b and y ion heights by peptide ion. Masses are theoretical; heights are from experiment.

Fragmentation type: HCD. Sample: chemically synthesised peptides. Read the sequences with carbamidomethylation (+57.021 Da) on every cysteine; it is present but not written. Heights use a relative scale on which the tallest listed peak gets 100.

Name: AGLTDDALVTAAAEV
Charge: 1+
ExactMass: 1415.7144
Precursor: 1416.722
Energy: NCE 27
peak_mz: [343.20,458.22,561.29,573.25,644.29,757.37,856.44,957.49,1028.53,1099.56,1170.60,1299.64]
y: [8.09,11.93,7.79,23.65,61.43,100.00,82.47,37.23,28.54,42.65,23.77,14.66]
assignment: ["b4","b5","y6","b6","b7","b8","b9","b10","b11","b12","b13","b14"]

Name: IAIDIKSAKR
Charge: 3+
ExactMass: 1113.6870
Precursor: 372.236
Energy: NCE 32
peak_mz: [175.12,185.13,231.15,295.19,298.21,303.21,351.73,374.25,409.25,413.24,461.28,465.79,501.31,589.38,702.46,817.49,930.57]
y: [29.49,33.01,1.05,20.45,0.67,4.29,42.99,10.93,43.68,3.34,100.00,31.18,43.16,77.44,26.64,55.81,1.20]
assignment: ["y1","b2","y4 2+","y5 2+","b3","y2","y6 2+","y3","y7 2+","b4","y4","y8 2+","y9 2+","y5","y6","y7","y8"]

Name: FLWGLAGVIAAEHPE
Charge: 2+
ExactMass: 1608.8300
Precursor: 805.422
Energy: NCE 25
peak_mz: [148.06,245.11,261.16,382.17,447.24,504.26,511.21,553.80,582.25,617.34,653.29,675.35,688.38,731.89,731.90,745.40,766.37,844.47,865.44,922.46,957.56,993.50,1028.59,1099.63,1106.58,1163.61,1228.67,1349.68,1365.73]
y: [0.53,16.35,21.12,14.05,12.61,34.23,6.94,0.92,24.65,28.32,33.72,75.05,32.08,3.24,3.24,8.86,56.15,16.72,15.43,100.00,7.15,85.79,5.81,1.55,16.69,45.73,0.88,16.28,2.69]
assignment: ["y1","y2","b2","y3","b3","b4","y4","y11 2+","y5","b5","y6","y13 2+","b6","y14 2+","b14 2+","b7","y7","b8","y8","y9","b9","y10","b10","b11","y11","y12","b12","y13","b13"]

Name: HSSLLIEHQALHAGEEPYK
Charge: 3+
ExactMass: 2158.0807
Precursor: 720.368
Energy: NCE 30
peak_mz: [147.11,225.10,407.23,425.21,465.72,523.27,536.27,538.30,557.78,558.79,621.81,651.38,690.34,722.34,754.86,780.43,793.37,867.94,876.94,930.43,968.00,1011.52,1114.55,1229.66,1242.61]
y: [31.54,77.00,60.64,11.79,16.05,49.73,28.69,12.82,8.53,44.14,12.41,13.84,31.54,32.03,12.19,29.25,55.32,50.59,44.02,58.84,53.56,100.00,33.98,13.83,27.69]
assignment: ["y1","b2","y3","b4","y8 2+","b9 2+","y4","b5","y10 2+","b10 2+","y11 2+","b6","y12 2+","y6","y13 2+","b7","y7","y15 2+","b16 2+","y8","y17 2+","y18 2+","y10","b11","y11"]

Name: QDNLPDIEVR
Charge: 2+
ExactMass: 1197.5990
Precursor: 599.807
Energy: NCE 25
peak_mz: [175.12,244.09,274.19,358.14,364.70,403.23,421.24,471.22,478.26,516.31,535.78,568.27,631.34,683.30,728.39,796.38,841.48,925.43,955.52,1024.49,1070.55]
y: [2.38,10.13,6.21,12.96,8.81,6.09,1.64,15.05,0.16,7.29,0.07,0.26,4.75,0.45,100.00,0.39,5.35,0.43,8.44,0.18,2.78]
assignment: ["y1","b2","y2","b3","y6 2+","y3","y7 2+","b4","y8 2+","y4","y9 2+","b5","y5","b6","y6","b7","y7","b8","y8","b9","y9"]

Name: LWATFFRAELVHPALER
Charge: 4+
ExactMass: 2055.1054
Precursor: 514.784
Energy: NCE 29
peak_mz: [175.12,293.17,300.17,361.70,371.21,411.24,417.25,467.78,479.94,488.28,528.96,561.79,562.64,585.34,586.32,618.33,648.35,719.40,722.39,736.40,792.94,821.46,843.46,878.98,1122.57,1334.73]
y: [3.13,12.04,11.91,7.78,0.71,0.84,1.67,1.95,0.51,2.35,1.59,0.74,10.06,37.01,100.00,0.54,31.01,1.07,3.09,0.69,2.52,0.75,3.45,2.41,0.74,0.52]
assignment: ["y1","y5 2+","b2","y6 2+","b3","y7 2+","y3","y8 2+","y12 3+","y4","y13 3+","b9 2+","y14 3+","y5","y15 3+","b10 2+","y16 3+","y12 2+","y6","b12 2+","y13 2+","y7","y14 2+","y15 2+","b9","b11"]

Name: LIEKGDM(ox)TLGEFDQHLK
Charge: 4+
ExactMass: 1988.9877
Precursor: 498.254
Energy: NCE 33
peak_mz: [147.11,227.18,260.20,394.21,397.26,487.24,525.31,537.78,543.78,545.60,594.31,640.34,787.41,817.90,882.42,904.44,916.45,973.47,1086.56]
y: [41.48,28.00,31.71,34.35,30.59,39.92,13.17,14.60,16.10,7.37,11.18,53.42,54.44,9.96,8.37,10.36,13.85,100.00,8.92]
assignment: ["y1","b2","y2","y6 2+","y3","y8 2+","y4","b10 2+","y9 2+","y14 3+","y10 2+","y5","y6","y14 2+","y15 2+","b8","y7","y8","y9"]

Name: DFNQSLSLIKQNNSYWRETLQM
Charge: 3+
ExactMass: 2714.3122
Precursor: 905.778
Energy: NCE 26
peak_mz: [150.06,263.10,278.12,377.15,505.20,592.24,705.32,751.88,777.39,792.35,795.40,849.41,905.95,962.49,963.47,1006.01,1018.52,1062.55,1106.06,1112.54,1126.54,1163.07,1170.09,1213.57,1219.61,1227.12,1283.64]
y: [1.01,0.66,0.98,0.52,0.64,0.41,0.20,0.32,0.61,0.21,0.24,1.92,100.00,0.55,0.67,1.58,0.30,0.86,1.61,0.34,0.40,0.34,0.58,0.42,0.96,0.37,0.42]
assignment: ["y1","b2","y2","b3","b4","b5","b6","b13 2+","y6","b7","b14 2+","y13 2+","y14 2+","y15 2+","y7","y16 2+","b9","y17 2+","y18 2+","b18 2+","y8","b19 2+","y19 2+","y9","b20 2+","y20 2+","b21 2+"]

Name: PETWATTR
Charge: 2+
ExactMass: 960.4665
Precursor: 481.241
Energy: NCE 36
peak_mz: [175.12,227.10,276.17,328.15,377.21,448.25,634.33,735.38,864.42]
y: [19.56,48.19,6.63,12.67,14.17,40.53,42.63,100.00,61.38]
assignment: ["y1","b2","y2","b3","y3","y4","y5","y6","y7"]

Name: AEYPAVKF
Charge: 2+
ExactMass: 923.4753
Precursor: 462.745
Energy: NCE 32
peak_mz: [166.09,201.09,281.17,294.18,362.71,364.15,393.25,461.20,464.29,532.24,561.34,631.31,724.40,853.45]
y: [9.27,87.84,44.65,59.18,13.21,4.11,19.86,2.03,17.09,1.55,100.00,0.78,36.79,2.47]
assignment: ["y1","b2","y5 2+","y2","y6 2+","b3","y3","b4","y4","b5","y5","b6","y6","y7"]

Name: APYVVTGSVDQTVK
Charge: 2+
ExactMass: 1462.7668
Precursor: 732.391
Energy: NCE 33
peak_mz: [147.11,169.10,246.18,332.16,347.23,431.23,467.75,475.29,530.30,590.31,631.34,688.37,689.38,696.87,775.40,776.41,833.44,874.47,934.48,1033.55,1117.55,1132.62,1295.68]
y: [10.01,68.16,6.56,100.00,13.60,58.40,0.40,23.43,13.78,18.23,3.05,2.01,4.32,4.08,1.05,10.06,42.68,0.58,82.57,70.65,0.62,28.78,15.72]
assignment: ["y1","b2","y2","b3","y3","b4","y9 2+","y4","b5","y5","b6","b7","y6","y13 2+","b8","y7","y8","b9","y9","y10","b11","y11","y12"]

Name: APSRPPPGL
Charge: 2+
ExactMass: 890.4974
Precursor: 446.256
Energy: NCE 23
peak_mz: [132.10,169.10,255.15,256.13,286.18,303.67,352.20,362.21,380.71,383.23,410.74,412.23,480.28,509.28,606.34,636.38,723.41,760.41,820.47]
y: [5.74,10.63,4.86,1.56,5.55,15.64,18.01,0.75,8.95,5.36,100.00,36.72,35.11,3.29,3.22,3.39,38.09,11.36,8.63]
assignment: ["y1","b2","b5 2+","b3","y3","b6 2+","b7 2+","y7 2+","b8 2+","y4","y8 2+","b4","y5","b5","b6","y6","y7","b8","y8"]

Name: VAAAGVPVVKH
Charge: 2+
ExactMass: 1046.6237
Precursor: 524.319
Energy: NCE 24
peak_mz: [156.08,171.11,242.15,284.17,290.18,313.19,339.72,368.23,370.21,383.24,403.75,439.27,469.28,474.78,482.31,566.33,579.36,665.40,678.43,735.45,764.47,806.49,877.53,892.56,948.56]
y: [24.44,51.42,45.83,13.72,2.17,22.07,0.53,2.95,33.96,6.06,15.75,86.72,40.77,46.56,1.42,1.27,100.00,2.93,7.04,34.33,3.50,18.63,24.89,1.79,3.81]
assignment: ["y1","b2","b3","y2","y5 2+","b4","y6 2+","y7 2+","b5","y3","y8 2+","y9 2+","b6","y10 2+","y4","b7","y5","b8","y6","y7","b9","y8","y9","b10","y10"]